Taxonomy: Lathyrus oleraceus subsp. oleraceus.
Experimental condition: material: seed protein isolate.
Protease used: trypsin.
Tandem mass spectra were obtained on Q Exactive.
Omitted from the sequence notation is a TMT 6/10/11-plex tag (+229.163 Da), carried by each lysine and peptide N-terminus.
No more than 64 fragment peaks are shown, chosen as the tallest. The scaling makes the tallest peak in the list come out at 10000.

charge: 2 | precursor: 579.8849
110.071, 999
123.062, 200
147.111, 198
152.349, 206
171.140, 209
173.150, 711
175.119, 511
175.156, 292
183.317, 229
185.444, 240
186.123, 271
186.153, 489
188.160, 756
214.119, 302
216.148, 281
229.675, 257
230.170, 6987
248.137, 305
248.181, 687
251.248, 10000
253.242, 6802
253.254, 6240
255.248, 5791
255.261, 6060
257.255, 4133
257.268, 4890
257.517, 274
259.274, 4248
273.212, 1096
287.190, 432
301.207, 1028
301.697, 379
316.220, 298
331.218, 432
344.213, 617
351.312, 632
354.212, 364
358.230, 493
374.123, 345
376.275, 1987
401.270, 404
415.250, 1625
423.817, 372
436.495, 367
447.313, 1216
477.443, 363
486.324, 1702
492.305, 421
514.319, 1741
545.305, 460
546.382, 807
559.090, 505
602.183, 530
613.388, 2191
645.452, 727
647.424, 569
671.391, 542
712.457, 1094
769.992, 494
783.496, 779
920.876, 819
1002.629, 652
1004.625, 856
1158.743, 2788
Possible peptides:
* ANVVVAK	secure
Modifications: only the fixed ones | Formula: C47[13C]8H97N11[15N]2O13 | Calculated mass: 1157.7538 Da | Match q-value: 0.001 | Measured neutral mass: 1157.755 Da | Order not fixed by the main ion series: none
Peak assignments: 376.275 -> y(1), 447.313 -> y(2), 546.382 -> y(3), 645.452 -> y(4), 301.207 -> b(1), 415.250 -> b(2), 514.319 -> b(3), 613.388 -> b(4), 712.457 -> b(5), 783.496 -> b(6), 273.212 -> a(1), 486.324 -> a(3), 230.170 -> tag ion